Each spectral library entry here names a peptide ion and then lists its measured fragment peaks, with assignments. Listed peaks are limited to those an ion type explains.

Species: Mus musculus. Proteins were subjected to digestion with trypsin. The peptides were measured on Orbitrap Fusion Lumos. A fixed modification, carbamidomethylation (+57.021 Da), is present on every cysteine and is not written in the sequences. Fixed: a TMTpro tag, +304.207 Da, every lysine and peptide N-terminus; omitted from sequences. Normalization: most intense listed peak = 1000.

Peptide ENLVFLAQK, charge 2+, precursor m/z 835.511
pk 120.080 151 immonium F
pk 200.139 55 int(NL-CO)
pk 228.134 51 int(NL)
pk 261.159 70 int(FL)
pk 305.214 660 cleaved tag
pk 327.202 82 int(NLV)
pk 406.261 199 a1
pk 434.256 483 b1
pk 451.319 668 y1
pk 520.304 147 a2
pk 548.299 885 b2
pk 561.364 54 y2-H2O
pk 562.350 101 y2-NH3
pk 579.377 287 y2
pk 633.388 686 a3
pk 650.414 367 y3
pk 661.383 1000 b3
pk 732.456 172 a4
pk 760.450 934 b4
pk 763.497 165 y4
pk 879.523 96 a5
pk 907.519 529 b5
pk 910.565 260 y5
pk 992.607 58 y6-NH3
pk 1009.633 103 y6
pk 1020.602 238 b6
pk 1091.639 173 b7
Chance of being right: 99%

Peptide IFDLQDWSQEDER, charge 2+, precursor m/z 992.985
pk 112.086 34 immonium R-NH3
pk 120.080 98 immonium F
pk 158.092 81 y1-NH3
pk 159.091 169 immonium W
pk 175.118 473 y1
pk 216.097 48 int(SQ)
pk 242.149 48 int(LQ)
pk 244.092 88 int(QD)
pk 245.076 47 int(ED)
pk 263.102 47 int(FD)
pk 286.150 49 y2-H2O
pk 287.134 80 y2-NH3
pk 302.113 41 int(DW)
pk 304.161 1000 y2
pk 305.214 349 cleaved tag
pk 357.176 83 int(DLQ)
pk 376.186 55 int(FDL)
pk 390.303 302 a1
pk 402.161 51 y3-NH3
pk 418.298 368 b1
pk 419.187 114 y3
pk 548.230 40 y4
pk 565.365 77 b2
pk 659.262 36 y5-NH3
pk 676.288 42 y5
pk 680.392 344 b3
pk 763.320 93 y6
pk 793.476 85 b4
pk 921.536 60 b5
pk 931.387 69 y7-H2O
pk 932.374 47 y7-NH3
pk 949.398 912 y7
pk 1036.559 124 b6
pk 1047.398 36 y8-NH3
pk 1064.425 103 y8
pk 1192.480 45 y9
pk 1287.554 39 y10-H2O
pk 1305.565 393 y10
pk 1420.593 72 y11
pk 1567.658 140 y12
Chance of being right: 99%

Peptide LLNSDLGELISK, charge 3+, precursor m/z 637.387
pk 171.112 23 int(LG)
pk 187.071 70 int(GE)
pk 201.123 33 int(IS)
pk 203.066 15 int(SD)
pk 215.139 21 int(EL-CO)
pk 228.134 23 int(LN)
pk 229.118 18 int(DL)
pk 243.134 19 int(EL)
pk 300.155 57 int(LGE)
pk 305.214 109 cleaved tag
pk 317.109 17 int(NSD)
pk 390.303 60 a1
pk 418.298 312 b1
pk 451.320 448 y1
pk 520.343 24 y2-H2O
pk 531.382 279 b2
pk 538.352 840 y2
pk 633.429 27 y3-H2O
pk 645.425 184 b3
pk 651.436 340 y3
pk 704.462 15 a4
pk 714.446 69 b4-H2O
pk 732.457 122 b4
pk 764.519 70 y4
pk 830.461 45 b5-NH3
pk 847.483 1000 b5
pk 942.555 15 b6-H2O
pk 950.583 24 y6
pk 960.567 90 b6
pk 961.570 95 b6 iso1
pk 1017.589 222 b7
pk 1118.636 61 a8
pk 1146.630 378 b8
Chance of being right: 99%